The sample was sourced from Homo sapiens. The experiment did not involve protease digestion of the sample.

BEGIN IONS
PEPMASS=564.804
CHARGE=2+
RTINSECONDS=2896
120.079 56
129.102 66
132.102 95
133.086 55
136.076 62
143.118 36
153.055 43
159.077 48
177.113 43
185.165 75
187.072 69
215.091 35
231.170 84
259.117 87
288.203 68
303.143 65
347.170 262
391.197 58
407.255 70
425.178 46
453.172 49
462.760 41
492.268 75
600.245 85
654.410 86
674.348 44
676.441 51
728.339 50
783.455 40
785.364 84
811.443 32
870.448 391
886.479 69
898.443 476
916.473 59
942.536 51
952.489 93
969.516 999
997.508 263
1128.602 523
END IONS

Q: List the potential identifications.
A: GEEHFKGLVL (prob. 99%)

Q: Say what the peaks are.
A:
- 120.079: imm F
- 132.102: y1
- 159.077: a2
- 187.072: b2
- 231.170: y2
- 407.255: y7^2
- 425.178: a4
- 453.172: b4
- 462.760: y8-H2O^2
- 600.245: b5
- 676.441: y6
- 728.339: b6
- 785.364: b7
- 870.448: a8
- 898.443: b8
- 942.536: y8
- 969.516: a9
- 997.508: b9
- 1128.602: precursor

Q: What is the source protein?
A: Albumin (ALB, P02769, Bos taurus), residues 39 to 48.

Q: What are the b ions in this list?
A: b2, b4, b5, b6, b7, b8 and b9.

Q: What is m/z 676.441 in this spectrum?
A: Peak m/z 676.441 -> y6: the last 6 residues (FKGLVL), charge 1+.

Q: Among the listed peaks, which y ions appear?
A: y1, y2, y6, y7 and y8.